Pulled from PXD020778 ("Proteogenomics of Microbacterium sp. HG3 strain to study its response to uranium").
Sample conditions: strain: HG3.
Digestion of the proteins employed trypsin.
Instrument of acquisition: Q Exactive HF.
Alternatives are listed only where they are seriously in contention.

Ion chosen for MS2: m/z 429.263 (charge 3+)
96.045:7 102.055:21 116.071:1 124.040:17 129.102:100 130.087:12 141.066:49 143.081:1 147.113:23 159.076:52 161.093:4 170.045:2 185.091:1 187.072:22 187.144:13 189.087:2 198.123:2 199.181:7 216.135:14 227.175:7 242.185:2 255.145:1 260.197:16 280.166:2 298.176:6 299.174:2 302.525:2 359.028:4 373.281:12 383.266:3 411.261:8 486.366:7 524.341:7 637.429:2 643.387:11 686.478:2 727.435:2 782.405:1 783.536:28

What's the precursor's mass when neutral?
1284.767 Da, from (m/z − 1.00728) × 3.

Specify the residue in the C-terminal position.
Residue: lysine (K).

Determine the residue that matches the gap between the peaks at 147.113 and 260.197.
The gap comes to 113.084. The residue that fits is leucine or isoleucine (L/I), residue mass 113.084.

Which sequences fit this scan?
GETSKPSLIILK
ID confidence: 0.99
Could also be: n/a

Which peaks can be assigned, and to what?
{"immonium E": 102.055, "y1-18": 129.102, "y1-17": 130.087, "y1": 147.113, "a2": 159.076, "internal TS-28": 161.093, "internal PS": 185.091, "b2": 187.072, "y3^2": 187.144, "internal TS": 189.087, "internal SK-18": 198.123, "internal LI-28": 199.181, "internal SK": 216.135, "internal LI": 227.175, "y2-18": 242.185, "y2": 260.197, "internal PSL-18": 280.166, "internal PSL": 298.176, "y3": 373.281, "y7-18^2": 383.266, "internal PSLI": 411.261, "y4": 486.366, "internal PSLII": 524.341, "internal PSLIIL": 637.429, "prec^2": 643.387, "y6": 686.478, "b8-18": 782.405, "y7": 783.536}